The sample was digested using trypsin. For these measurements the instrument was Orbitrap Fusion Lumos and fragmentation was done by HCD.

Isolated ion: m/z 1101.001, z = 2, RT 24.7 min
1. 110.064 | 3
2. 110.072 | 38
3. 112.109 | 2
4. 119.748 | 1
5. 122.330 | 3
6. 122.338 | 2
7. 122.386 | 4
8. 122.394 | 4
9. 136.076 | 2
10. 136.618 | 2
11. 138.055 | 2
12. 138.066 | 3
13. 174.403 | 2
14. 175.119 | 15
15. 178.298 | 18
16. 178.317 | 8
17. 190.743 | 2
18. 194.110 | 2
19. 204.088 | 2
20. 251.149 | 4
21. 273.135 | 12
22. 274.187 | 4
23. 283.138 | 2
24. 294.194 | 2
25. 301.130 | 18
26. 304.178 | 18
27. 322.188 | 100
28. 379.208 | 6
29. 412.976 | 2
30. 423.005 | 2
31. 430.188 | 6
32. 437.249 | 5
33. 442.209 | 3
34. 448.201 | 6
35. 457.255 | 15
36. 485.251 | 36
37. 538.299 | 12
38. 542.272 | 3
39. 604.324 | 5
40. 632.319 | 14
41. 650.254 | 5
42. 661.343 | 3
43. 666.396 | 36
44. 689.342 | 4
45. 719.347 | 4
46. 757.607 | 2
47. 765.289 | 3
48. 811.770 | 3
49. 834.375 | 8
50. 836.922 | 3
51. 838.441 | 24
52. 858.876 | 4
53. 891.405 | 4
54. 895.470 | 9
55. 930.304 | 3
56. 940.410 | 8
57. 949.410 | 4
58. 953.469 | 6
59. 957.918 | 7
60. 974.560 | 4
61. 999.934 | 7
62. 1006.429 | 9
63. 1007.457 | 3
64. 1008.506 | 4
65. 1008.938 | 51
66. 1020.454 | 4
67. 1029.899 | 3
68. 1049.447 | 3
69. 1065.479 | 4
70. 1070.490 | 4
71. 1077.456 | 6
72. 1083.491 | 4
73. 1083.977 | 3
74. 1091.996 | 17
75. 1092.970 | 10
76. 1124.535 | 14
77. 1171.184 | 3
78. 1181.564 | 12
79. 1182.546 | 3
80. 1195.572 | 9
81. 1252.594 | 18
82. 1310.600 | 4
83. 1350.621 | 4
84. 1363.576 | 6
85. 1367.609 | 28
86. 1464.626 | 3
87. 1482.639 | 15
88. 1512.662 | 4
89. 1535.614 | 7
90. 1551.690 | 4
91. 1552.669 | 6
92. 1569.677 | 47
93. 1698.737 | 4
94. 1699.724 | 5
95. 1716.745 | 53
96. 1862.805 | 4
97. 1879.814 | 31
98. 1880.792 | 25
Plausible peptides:
1. ALHYFSDD[Carbamidomethyl]AGNDGDKTYVR (0.55)
2. ALHYFSDDAGND[Carbamidomethyl]GDKTYVR (0.10)
3. ALHYFSD[Carbamidomethyl]DAGNDGDKTYVR (0.05)
These differ only in where the modification sits.
Assignments (top candidate): 110.072: immonium H, 136.076: immonium Y, 175.119: y1+, 251.149: internal LH, 273.135: internal HY-CO, 274.187: y2+, 294.194: a3+, 301.130: internal HY, 304.178: b3-H2O+, 322.188: b3+, 437.249: y3+, 448.201: internal HYF, 457.255: a4+, 485.251: b4+, 538.299: y4+, 604.324: a5+, 632.319: b5+, 666.396: y5+, 719.347: b6+, 834.375: b7+, 838.441: y7+, 858.876: y15++, 940.410: y16++, 953.469: y8+, 999.934: y17-H2O++, 1006.429: b8+, 1008.938: y17++, 1065.479: y18++, 1077.456: b9+, 1091.996: parent-H2O++, 1124.535: y10+, 1195.572: y11+, 1367.609: y12+, 1464.626: y13-H2O+, 1482.639: y13+, 1535.614: b14+, 1552.669: y14-NH3+, 1569.677: y14+, 1698.737: y15-H2O+, 1699.724: y15-NH3+, 1716.745: y15+, 1862.805: y16-NH3+, 1879.814: y16+